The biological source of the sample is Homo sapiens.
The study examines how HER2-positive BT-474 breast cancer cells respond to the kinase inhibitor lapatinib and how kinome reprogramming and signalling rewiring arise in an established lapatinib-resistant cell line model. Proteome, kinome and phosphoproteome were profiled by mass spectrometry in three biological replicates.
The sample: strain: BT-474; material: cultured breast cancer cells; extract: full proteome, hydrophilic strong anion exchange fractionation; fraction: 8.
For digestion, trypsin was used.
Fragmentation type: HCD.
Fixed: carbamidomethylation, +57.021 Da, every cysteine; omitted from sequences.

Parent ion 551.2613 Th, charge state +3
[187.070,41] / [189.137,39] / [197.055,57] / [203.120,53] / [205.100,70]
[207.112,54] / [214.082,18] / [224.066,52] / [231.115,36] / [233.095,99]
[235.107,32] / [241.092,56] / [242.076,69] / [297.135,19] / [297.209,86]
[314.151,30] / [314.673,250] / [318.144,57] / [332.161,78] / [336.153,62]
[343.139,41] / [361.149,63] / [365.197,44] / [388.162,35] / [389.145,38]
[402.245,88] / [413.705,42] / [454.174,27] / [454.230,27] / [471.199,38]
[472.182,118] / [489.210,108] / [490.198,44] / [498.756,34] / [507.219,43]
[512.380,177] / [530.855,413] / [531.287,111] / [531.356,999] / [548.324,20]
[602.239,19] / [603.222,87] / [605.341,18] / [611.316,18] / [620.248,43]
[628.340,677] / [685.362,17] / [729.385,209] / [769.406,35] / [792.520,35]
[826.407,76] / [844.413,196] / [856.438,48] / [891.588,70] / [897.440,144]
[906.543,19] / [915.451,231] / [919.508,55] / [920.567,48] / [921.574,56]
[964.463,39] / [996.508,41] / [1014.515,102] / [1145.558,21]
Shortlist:
#1 (+43.01)-QSFTMVADTPENLR - almost certain, 99%
Mods: carbamylation on the N-terminus
Formula: C69H110N20O25S
Monoisotopic mass: 1650.7672 Da
Precursor error: -3.1 ppm
Matched intensity: 55%
Backbone bonds with an ion: 8 of 13
Organism: Homo sapiens
Order not shown by the fragments: Q1-T4, N12-R14
Fragment matches:
187.070	internal AD
203.120	internal MV-CO
205.100	internal TM-CO
207.112	internal SF-CO
231.115	internal MV
233.095	internal TM
235.107	internal SF
241.092	b2-H2O
242.076	b2-NH3
314.151	internal TMV-H2O
314.673	y5^2
318.144	internal SFT-H2O
332.161	internal TMV
336.153	internal SFT
365.197	y6^2
388.162	b3-H2O
389.145	b3-NH3
402.245	y3
413.705	y7-H2O^2
454.230	internal PENL
489.210	b4-H2O
498.756	y9-H2O^2
507.219	b4
531.287	y4
611.316	y5-NH3
620.248	b5-H2O
628.340	y5
729.385	y6
826.407	y7-H2O
844.413	y7
897.440	y8-H2O
915.451	y8
996.508	y9-H2O
1014.515	y9
1145.558	y10